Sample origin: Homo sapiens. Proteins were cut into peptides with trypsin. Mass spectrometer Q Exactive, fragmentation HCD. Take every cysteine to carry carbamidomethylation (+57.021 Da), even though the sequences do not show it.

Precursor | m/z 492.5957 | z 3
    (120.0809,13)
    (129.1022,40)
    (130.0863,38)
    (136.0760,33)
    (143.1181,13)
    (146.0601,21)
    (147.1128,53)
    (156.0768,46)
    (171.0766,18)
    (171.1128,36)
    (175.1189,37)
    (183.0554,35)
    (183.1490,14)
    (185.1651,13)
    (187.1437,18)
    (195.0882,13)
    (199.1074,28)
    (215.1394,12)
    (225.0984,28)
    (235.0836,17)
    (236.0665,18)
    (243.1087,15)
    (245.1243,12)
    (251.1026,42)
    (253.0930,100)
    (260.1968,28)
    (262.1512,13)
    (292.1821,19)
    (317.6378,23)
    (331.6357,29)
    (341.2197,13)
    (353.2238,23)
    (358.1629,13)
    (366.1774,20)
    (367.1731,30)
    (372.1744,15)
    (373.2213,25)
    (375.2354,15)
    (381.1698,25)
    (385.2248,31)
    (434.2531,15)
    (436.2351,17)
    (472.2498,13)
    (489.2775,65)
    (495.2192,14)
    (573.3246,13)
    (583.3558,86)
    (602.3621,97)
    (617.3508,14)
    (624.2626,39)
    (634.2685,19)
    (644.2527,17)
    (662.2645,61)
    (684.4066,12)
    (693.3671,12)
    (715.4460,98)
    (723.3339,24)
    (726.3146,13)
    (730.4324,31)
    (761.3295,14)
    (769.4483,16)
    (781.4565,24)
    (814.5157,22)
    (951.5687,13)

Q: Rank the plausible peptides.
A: TDGHNHVIINLSR
How sure: 0.99

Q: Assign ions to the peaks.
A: 175.1189 -> y1, 245.1243 -> y2-NH3, 262.1512 -> y2, 331.6357 -> b6^2, 341.2197 -> int(IIN), 375.2354 -> y3, 381.1698 -> b7^2, 472.2498 -> y4-NH3, 489.2775 -> y4, 602.3621 -> y5, 634.2685 -> a6, 644.2527 -> b6-H2O, 662.2645 -> b6, 715.4460 -> y6, 761.3295 -> b7, 814.5157 -> y7, 951.5687 -> y8

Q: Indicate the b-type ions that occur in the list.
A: b6 and b7.

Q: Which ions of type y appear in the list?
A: y1, y2, y3, y4, y5, y6, y7 and y8.